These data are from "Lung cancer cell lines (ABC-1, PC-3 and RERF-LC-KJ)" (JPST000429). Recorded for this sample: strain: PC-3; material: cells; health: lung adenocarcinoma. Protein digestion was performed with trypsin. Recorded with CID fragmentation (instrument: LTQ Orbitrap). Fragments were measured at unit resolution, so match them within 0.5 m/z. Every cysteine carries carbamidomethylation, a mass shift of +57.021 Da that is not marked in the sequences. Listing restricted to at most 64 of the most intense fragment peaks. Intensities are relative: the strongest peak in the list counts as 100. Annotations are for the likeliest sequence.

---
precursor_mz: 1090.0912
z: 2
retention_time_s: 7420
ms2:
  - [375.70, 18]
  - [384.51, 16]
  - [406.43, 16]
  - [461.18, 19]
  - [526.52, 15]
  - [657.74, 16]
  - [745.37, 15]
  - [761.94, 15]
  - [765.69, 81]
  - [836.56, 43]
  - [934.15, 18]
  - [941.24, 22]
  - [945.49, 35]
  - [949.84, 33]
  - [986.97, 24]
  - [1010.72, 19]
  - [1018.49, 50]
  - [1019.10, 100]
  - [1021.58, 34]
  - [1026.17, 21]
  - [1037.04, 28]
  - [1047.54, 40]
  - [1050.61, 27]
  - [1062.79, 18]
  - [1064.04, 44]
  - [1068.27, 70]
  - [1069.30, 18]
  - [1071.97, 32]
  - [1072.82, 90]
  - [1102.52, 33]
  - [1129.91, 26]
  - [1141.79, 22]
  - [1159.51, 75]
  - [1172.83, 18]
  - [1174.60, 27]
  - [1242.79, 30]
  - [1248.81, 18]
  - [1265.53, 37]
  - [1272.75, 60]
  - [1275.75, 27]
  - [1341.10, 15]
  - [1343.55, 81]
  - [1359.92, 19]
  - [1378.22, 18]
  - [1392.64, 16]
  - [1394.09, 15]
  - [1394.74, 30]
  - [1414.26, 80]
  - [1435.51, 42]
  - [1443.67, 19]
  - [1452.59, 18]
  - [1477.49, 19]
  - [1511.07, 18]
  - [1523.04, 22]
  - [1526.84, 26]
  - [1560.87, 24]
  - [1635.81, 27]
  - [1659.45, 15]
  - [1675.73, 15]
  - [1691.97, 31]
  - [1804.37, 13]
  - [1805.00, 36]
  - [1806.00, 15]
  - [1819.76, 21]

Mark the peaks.
y6: 765.69
y7: 836.56
y13: 1523.04
y13^2+: 761.94
y14: 1635.81
y18^2+: 1019.10
b10: 1159.51
b11: 1272.75
b12: 1343.55
b15: 1691.97
b16: 1805.00
b10-H2O: 1141.79
b16 isotope: 1806.00

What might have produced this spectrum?
[+43.0058]-VDQGTLFELILAANYLDIK
Assignment confidence: strong, 90%